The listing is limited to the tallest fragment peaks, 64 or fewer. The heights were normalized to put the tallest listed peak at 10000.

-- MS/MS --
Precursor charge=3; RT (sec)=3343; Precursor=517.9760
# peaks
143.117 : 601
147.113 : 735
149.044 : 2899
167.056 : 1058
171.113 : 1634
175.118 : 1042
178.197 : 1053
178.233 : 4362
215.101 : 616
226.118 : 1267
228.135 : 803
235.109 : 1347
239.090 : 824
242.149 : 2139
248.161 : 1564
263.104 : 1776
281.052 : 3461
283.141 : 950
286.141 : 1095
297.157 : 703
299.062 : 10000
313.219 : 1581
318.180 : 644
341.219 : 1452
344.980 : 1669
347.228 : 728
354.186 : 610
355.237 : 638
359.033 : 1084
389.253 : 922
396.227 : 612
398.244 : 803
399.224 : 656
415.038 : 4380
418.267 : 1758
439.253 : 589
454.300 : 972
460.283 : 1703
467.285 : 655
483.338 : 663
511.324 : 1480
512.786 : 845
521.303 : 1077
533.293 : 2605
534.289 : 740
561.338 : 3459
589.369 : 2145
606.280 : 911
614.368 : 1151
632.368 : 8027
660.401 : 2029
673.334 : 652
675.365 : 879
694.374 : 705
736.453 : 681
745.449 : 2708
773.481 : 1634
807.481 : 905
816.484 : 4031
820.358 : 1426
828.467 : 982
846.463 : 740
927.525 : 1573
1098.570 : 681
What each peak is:
m/z 147.113: y1
m/z 248.161: y2
m/z 347.228: y3
m/z 418.267: y4
m/z 533.293: y5
m/z 632.368: y6
m/z 745.449: y7
m/z 816.484: y8
m/z 521.303: y10++
m/z 171.113: b2
m/z 242.149: b3
m/z 341.219: b4
m/z 454.300: b5
m/z 511.324: b6
m/z 807.481: b9
m/z 927.525: y9-NH3
m/z 512.786: y10-NH3++
m/z 143.117: a2
m/z 228.135: int. GAV
m/z 283.141: int. GPQ
m/z 286.141: int. VDA
m/z 297.157: int. PQA
m/z 396.227: int. LGPQ
m/z 399.224: int. AIVD
Candidates: {"LGAVLGPQAIVDAVTK": 0.99}
Modified residues: none | Molecular formula: C70H122N18O21 | Theoretical neutral mass: 1550.9032 Da | Error: +1.9 ppm | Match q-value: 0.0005 | Order taken from the database: L1-G2, P7-Q8

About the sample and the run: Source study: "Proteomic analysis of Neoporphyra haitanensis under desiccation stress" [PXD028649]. Organism of origin: Pyropia haitanensis. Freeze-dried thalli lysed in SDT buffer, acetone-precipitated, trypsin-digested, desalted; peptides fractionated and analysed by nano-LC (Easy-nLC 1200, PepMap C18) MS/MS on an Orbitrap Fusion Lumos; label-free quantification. Experimental condition: material: thalli; treatment: desiccation to 5% relative water content. Digested with trypsin. The instrument was Orbitrap Fusion Lumos, and the fragmentation method was HCD.